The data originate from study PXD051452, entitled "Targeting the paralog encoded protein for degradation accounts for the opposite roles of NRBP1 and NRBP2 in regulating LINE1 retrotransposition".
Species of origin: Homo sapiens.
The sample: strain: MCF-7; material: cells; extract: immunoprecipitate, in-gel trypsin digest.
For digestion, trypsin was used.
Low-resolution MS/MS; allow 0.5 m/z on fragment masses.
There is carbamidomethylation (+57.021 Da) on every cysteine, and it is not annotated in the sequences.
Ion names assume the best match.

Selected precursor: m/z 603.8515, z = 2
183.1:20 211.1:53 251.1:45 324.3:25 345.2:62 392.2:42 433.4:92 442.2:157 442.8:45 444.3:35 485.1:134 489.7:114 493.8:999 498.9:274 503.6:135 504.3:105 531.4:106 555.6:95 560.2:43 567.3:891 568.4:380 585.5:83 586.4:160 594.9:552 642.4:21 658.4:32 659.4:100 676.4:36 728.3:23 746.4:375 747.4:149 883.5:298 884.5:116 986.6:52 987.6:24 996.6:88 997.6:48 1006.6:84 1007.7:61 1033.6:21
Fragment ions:
y3 +GLR 345.2
y4 +V 444.3
y5 +S 531.4
y6 +Q 659.4
y7 +S 746.4
y8 +H 883.5
y8^2+ 442.2
y9 +L 996.6
y9^2+ 498.9
y10^2+ +L 555.6
b2 +PL 211.1
b3 +L 324.3
b6 +HSQ 676.4
y6-NH3 642.4
y7-H2O 728.3
y9-H2O^2+ 489.7
b6-H2O 658.4
a2 183.1
y8-H2O^2+ or a4 433.4
precursor-H2O^2+ 594.9
y7 isotope 747.4
y8 isotope 884.5
y9 isotope 997.6
Possible identities:
- PLLHSQSVGLR (high, 99%)
Modifications: none; Calculated mass: 1205.6881 Da; Matched intensity: 46%; Taxon: Homo sapiens; Order not fixed by the main ion series: G9-R11